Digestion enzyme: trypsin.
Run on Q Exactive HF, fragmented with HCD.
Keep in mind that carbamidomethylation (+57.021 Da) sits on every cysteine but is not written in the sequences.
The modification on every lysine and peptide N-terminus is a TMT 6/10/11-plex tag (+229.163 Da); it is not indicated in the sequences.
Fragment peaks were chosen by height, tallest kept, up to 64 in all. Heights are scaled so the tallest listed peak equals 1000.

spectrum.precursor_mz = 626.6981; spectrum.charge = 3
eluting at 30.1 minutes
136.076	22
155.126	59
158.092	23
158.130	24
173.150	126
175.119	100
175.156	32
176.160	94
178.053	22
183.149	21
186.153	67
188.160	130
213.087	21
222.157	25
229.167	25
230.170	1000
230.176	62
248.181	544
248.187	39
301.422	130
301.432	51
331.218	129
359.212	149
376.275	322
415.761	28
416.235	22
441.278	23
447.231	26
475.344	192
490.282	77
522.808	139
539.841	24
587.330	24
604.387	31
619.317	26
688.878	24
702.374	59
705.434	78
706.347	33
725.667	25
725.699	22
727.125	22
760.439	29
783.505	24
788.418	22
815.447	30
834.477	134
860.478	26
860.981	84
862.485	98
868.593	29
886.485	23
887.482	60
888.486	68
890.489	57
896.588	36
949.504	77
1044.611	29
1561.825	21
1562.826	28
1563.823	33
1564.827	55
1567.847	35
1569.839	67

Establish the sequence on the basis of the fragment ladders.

The uncharged mass of the precursor at m/z 626.6981 (3+) is 1877.072 Da.

From the C-terminus, the y series, with water plus one proton (19.018) as its origin:
y1 376.275: +357.257 = K(+229.16)
y2 475.344: +99.069 = V
y3 604.387: +129.043 = E
y4 705.434: +101.047 = T
y5 834.477: +129.043 = E
y6 949.504: +115.027 = perhaps D
Spacing between the final y ion and MH+: 928.58 = residues not identified by this step

b series, N-terminal end first, starting from the mass of a proton (1.007):
b1 359.212: +358.205 = E with the terminal +229.16
b2 416.235: +57.023 = G
b? 1044.611: +628.376 = residues not identified by this step

Joining the ladders at b 416.235 and y 949.504: 513.35 = possibly K(+229.16) + R (order not shown)

Reading, N- to C-terminus: EG<gap 513.35><gap 115.027>ETEVK (unresolved stretches are given as masses).

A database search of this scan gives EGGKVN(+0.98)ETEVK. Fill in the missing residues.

513.35 = GK(+229.16)V (calculated 513.348)
115.027 = N(+0.98) (calculated 115.027)
Peptide mass: 1877.071 Da (calculated).

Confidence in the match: confident
Peaks accounted for: {"230.170": "cleaved tag", "331.218": "a1", "359.212": "b1", "376.275": "y1", "415.761": "b4++", "416.235": "b2", "475.344": "y2", "522.808": "b6++", "587.330": "b7++", "604.387": "y3", "702.374": "b9++", "705.434": "y4", "760.439": "y10++", "834.477": "y5", "949.504": "y6", "1044.611": "b6"}